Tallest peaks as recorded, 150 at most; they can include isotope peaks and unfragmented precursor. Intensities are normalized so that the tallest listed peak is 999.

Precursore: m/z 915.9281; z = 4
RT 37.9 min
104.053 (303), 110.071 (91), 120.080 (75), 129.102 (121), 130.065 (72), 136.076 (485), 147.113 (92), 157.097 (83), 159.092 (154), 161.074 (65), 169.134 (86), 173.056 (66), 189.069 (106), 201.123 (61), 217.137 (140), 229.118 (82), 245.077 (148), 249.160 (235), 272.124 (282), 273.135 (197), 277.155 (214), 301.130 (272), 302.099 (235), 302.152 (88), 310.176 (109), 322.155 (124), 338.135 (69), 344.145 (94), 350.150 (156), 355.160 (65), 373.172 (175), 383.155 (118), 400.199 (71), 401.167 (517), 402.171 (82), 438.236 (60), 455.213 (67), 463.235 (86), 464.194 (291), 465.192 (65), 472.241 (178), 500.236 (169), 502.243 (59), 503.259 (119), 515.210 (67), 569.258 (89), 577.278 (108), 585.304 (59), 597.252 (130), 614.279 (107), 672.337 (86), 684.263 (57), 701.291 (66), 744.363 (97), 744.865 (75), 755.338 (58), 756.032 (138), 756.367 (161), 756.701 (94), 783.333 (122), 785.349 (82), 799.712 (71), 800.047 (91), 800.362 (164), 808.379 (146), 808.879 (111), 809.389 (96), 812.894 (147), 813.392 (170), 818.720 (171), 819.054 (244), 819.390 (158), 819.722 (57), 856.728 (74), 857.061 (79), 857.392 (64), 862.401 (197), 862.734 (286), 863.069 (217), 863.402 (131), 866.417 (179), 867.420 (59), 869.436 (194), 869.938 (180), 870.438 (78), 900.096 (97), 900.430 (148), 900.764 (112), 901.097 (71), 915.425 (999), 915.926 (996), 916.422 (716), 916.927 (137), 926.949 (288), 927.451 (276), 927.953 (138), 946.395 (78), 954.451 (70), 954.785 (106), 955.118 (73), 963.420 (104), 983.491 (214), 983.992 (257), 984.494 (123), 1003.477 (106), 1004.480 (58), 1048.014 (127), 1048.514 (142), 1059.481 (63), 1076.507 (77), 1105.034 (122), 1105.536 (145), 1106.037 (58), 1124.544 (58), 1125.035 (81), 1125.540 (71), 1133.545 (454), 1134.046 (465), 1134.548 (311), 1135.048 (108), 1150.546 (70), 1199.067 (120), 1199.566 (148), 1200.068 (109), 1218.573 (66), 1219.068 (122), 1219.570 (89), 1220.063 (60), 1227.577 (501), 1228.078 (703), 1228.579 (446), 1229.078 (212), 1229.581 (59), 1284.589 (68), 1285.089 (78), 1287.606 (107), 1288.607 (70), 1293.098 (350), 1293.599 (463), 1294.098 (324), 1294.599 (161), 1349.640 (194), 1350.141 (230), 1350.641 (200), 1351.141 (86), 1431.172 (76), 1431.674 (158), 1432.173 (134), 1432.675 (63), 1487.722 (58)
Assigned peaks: prec(4+) (915.926); y21(2+) 13C (1228.078); b4 (401.167); y21(2+) (1227.577); immonium Y (136.076); y19(2+) 13C (1134.046); y22(2+) 13C (1293.599); y19(2+) (1133.545); y21(2+) 13C2 (1228.579); y22(2+) (1293.098); y22(2+) 13C2 (1294.098); y19(2+) 13C2 (1134.548); immonium M (104.053); internal-NWY (464.194); y15(2+) (926.949); y22(3+) 13C (862.734); b3 (272.124); y15(2+) 13C (927.451); internal-NW (301.130); y16(2+) 13C (983.992); y21(3+) 13C (819.054); internal-GDE (302.099); internal-YL-28 (249.160); y23(2+) 13C (1350.141); y22(3+) 13C2 (863.069); internal-YL (277.155); y16(2+) (983.491); y21(2+) 13C3 (1229.078); y23(2+) 13C2 (1350.641); y22(3+) (862.401); internal-NW-28 (273.135); y14(2+) (869.436); y23(2+) (1349.640); y14(2+) 13C (869.938); y7 (866.417); a5 (472.241); a4 (373.172); y21(3+) (818.720); y13(2+) 13C (813.392); b5 (500.236); b7 (800.362); y19(3+) 13C (756.367); y22(2+) 13C3 (1294.599); y21(3+) 13C2 (819.390); y24(2+) 13C (1431.674); internal-WY (350.150); immonium W (159.092); internal-DE (245.077); y23(3+) 13C (900.430); y20(2+) 13C (1199.566); y13(2+) (812.894); y18(2+) 13C (1105.536); a9 (1048.514); y19(3+) (756.032); y15(2+) 13C2 (927.953); y24(2+) 13C2 (1432.173); y22(3+) 13C3 (863.402); b6-17 (597.252); y17(2+) (1048.014); internal-WY-28 (322.155); y16(2+) 13C2 (984.494); b7-17 (783.333); y21-17(2+) (1219.068); y18(2+) (1105.034); a2 (129.102); y20(2+) (1199.067); b4-18 (383.155); y23(3+) 13C2 (900.764); y2 (310.176); y20(2+) 13C2 (1200.068); y19(2+) 13C3 (1135.048); internal-NWYL (577.278); y10 (1287.606); b6 (614.279); internal-MG (189.069); y24(3+) 13C (954.785); y8 (1003.477); b8 (963.420); y12(2+) (744.363); y23(3+) (900.096); internal-DEV (344.145); y19(3+) 13C2 (756.701); y1 (147.113); immonium H (110.071); y20(3+) 13C (800.047); y21-17(2+) 13C (1219.570); internal-LMG (302.152); y5 (672.337); y23(2+) 13C3 (1351.141); internal-WYL (463.235); b2 (157.097); internal-EV (229.118); b4 13C (402.171); y19-18(2+) 13C (1125.035); b8-17 (946.395); y14(2+) 13C2 (870.438); b9 (1076.507); y24(2+) (1431.172); immonium F (120.080); y12(2+) 13C (744.865); y24(3+) 13C2 (955.118); y20(3+) (799.712); internal-VNW (400.199); y19-18(2+) 13C2 (1125.540); y23(3+) 13C3 (901.097); y24(3+) (954.451); y9 (1150.546); y10 13C (1288.607); internal-GD (173.056); y21-18(2+) (1218.573); internal-MG-28 (161.074); b9-17 (1059.481); y24(2+) 13C3 (1432.675); internal-TV (201.123); y21-17(2+) 13C2 (1220.063); y3 (438.236); y7 13C (867.420); y8(2+) (502.243); y4 (585.304); y12 (1487.722); y8 13C (1004.480); y18(2+) 13C2 (1106.037); y19-18(2+) (1124.544); y21(3+) 13C3 (819.722)
Sequence: VGDEVNWYLMGMGNEIDLHTVHFHGHSFQYK
Conf.: very strong, 99%
Mods: none; Formula: C166H234N44O47S2; Calculated mass: 3659.6714 Da; Backbone bonds with an ion: 27 of 30; Protein match: Ceruloplasmin (CP, P00450); Neutral mass: 3659.683 Da; Stretches of unproven order: V1-G2, T20-V21, G25-H26

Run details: organism=Homo sapiens. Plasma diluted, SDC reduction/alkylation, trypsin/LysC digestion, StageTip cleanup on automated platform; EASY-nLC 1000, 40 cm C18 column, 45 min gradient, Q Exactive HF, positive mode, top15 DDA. Experimental condition: material: blood plasma. Spectra were acquired by HCD fragmentation.